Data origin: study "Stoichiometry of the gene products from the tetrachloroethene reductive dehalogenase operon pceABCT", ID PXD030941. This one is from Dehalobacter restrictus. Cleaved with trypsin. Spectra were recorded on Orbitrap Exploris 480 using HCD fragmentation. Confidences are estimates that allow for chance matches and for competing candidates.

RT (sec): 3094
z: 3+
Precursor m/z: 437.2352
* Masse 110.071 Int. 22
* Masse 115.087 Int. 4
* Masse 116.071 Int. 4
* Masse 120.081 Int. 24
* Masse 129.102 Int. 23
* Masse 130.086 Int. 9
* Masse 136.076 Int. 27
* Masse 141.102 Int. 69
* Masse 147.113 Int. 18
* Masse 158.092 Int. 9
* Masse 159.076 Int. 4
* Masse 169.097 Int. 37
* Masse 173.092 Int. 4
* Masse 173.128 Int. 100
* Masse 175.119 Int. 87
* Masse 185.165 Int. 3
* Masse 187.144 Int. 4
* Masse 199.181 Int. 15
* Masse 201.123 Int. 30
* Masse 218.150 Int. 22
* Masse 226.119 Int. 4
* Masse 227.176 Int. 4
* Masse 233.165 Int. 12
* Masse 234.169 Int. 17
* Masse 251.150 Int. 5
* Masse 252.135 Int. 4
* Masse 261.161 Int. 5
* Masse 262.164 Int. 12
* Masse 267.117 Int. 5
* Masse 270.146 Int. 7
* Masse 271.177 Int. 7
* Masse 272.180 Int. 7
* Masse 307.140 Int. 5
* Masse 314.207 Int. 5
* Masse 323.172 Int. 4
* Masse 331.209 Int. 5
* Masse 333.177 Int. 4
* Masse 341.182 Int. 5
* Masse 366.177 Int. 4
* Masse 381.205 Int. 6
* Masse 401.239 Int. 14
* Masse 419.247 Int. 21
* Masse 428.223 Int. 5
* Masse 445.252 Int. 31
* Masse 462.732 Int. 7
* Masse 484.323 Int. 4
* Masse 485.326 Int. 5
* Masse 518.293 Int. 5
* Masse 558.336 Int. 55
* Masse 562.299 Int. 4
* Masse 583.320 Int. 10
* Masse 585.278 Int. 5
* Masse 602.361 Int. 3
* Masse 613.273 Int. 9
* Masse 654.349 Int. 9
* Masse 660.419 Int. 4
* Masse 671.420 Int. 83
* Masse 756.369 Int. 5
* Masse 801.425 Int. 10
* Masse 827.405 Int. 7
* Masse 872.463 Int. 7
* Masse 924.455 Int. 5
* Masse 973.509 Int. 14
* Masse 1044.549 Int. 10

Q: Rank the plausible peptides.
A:
- PAPATAFAHLDAK	99%

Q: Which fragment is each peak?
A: imm. H = 110.071, imm. F = 120.081, y1-H2O = 129.102, y1-NH3 = 130.086, a2 = 141.102, y1 = 147.113, b2 = 169.097, y2-NH3 = 201.123, y2 = 218.150, internal PAT-H2O = 252.135, internal PAT = 270.146, y3 = 333.177, internal APAT = 341.182, internal HLD = 366.177, y11(3+) = 381.205, y8-NH3(2+) = 428.223, y11-H2O(2+) = 562.299, y5 = 583.320, y7 = 801.425, y8 = 872.463, y9 = 973.509, y10 = 1044.549